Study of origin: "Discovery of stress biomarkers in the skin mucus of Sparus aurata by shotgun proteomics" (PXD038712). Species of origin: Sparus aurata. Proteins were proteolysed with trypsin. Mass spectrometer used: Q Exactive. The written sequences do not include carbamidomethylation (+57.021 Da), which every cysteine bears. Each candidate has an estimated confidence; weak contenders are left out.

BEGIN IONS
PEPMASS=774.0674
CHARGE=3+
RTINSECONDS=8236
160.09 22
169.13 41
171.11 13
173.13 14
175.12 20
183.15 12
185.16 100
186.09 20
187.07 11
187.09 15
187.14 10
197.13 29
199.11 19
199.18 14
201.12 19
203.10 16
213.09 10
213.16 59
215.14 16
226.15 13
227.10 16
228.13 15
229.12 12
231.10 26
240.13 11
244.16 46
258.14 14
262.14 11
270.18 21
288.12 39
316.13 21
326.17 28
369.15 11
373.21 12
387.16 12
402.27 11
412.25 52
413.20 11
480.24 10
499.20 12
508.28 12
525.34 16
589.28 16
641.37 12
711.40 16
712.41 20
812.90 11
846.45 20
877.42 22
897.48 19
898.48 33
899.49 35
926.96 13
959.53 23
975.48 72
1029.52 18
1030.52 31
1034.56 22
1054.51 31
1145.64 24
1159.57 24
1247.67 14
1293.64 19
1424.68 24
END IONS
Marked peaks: [(262.14, "y2"), (480.24, "y4"), (1293.64, "y11"), (1424.68, "y12"), (812.90, "y14^2"), (877.42, "y15^2"), (926.96, "y16^2"), (975.48, "y17^2"), (1054.51, "y19^2"), (213.16, "b2"), (270.18, "b3"), (185.16, "a2"), (326.17, "int(PVE)"), (413.20, "int(PVES)")]
Candidate peptides:
  VLGTPVESIMATEDRQLFADK [firm]
Theoretical neutral mass: 2319.1780 Da
Share of listed intensity explained: 31%
Backbone bonds with an ion: 10 of 20
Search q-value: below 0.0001
Protein match: Carbamoyl-phosphate synthase [ammonia], mitochondrial (CPS1, A0A671W8B0)
Position in protein: 534-554
Species: Sparus aurata
Residues whose order the peaks leave open: V1-L2, S8-I9, A11-L17, F18-A19, D20-K21
Probable second peptide in the scan: TEGLSVLNQAMAAIK [z=2] - b2 231.10, b3 288.12, y4 402.27, y8 846.45, y9 959.53, y11 1145.64